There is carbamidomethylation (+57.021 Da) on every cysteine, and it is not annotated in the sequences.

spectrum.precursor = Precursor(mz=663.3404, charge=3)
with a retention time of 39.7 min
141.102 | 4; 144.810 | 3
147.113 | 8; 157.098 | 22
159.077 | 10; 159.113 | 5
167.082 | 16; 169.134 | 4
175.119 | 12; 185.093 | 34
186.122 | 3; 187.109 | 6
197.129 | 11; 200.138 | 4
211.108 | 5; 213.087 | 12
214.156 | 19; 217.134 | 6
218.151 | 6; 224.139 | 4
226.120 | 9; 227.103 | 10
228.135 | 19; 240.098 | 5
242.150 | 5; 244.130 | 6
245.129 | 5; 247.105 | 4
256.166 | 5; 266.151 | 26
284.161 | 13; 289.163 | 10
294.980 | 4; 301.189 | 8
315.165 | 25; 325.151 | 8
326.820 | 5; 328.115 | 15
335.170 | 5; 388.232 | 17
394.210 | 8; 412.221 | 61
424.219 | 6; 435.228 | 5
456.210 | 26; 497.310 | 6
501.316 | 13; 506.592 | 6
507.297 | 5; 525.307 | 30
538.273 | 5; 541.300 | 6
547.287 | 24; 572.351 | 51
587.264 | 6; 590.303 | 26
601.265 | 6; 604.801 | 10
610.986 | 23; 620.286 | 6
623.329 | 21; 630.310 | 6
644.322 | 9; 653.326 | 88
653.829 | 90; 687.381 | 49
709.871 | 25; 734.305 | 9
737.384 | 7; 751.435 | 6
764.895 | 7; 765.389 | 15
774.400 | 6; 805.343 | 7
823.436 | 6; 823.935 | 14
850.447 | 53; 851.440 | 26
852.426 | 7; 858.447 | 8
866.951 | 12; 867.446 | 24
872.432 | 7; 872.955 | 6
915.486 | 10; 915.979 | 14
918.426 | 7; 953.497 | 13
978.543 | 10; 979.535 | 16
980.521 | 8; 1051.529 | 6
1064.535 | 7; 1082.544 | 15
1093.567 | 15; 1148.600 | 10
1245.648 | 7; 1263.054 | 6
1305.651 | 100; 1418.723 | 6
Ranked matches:
  ASPSVQIPDDKYDALVNR - confident
PTMs: none
Theoretical neutral mass: 1987.0011 Da
Precursor mass error: -0.9 ppm
Bonds covered: 15 of 17
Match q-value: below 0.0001
From protein: Malate dehydrogenase (FUG_LOCUS477641, A0A2H3HF96)
Position in protein: 191-208
Species: Gibberella zeae
Peak labels: y1 = 175.119; y2 = 289.163; y3 = 388.232; y4 = 501.316; y5 = 572.351; y6 = 687.381; y7 = 850.447; y8 = 978.543; y9 = 1093.567; y9++ = 547.287; y10++ = 604.801; y11 = 1305.651; y11++ = 653.326; y12 = 1418.723; y12++ = 709.871; y14++ = 823.436; y15++ = 866.951; y16++ = 915.486; b2 = 159.077; y11-H2O++ = 644.322; y13-H2O++ = 764.895; y13-NH3++ = 765.389; b4-H2O = 325.151; b5-H2O = 424.219; a3 = 228.135; internal SP-CO = 157.098; internal SV-CO = 159.113; internal SP-H2O = 167.082; internal SP = 185.093; internal SV = 187.109; internal PD = 213.087; internal QI-CO = 214.156; internal QI = 242.150; internal DK = 244.130; internal PSV-H2O = 266.151; internal PSV = 284.161; internal SVQ = 315.165; internal PDD = 328.115; internal PSVQ = 412.221; internal PDDK = 456.210; internal PSVQI = 525.307; internal PDDKYD = 734.305; y11++ isotope = 653.829; y15++ isotope = 867.446; y16++ isotope = 915.979

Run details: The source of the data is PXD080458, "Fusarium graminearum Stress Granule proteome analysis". Source organism: Fusarium graminearum. Protease for the digest: trypsin. MS used: Q Exactive.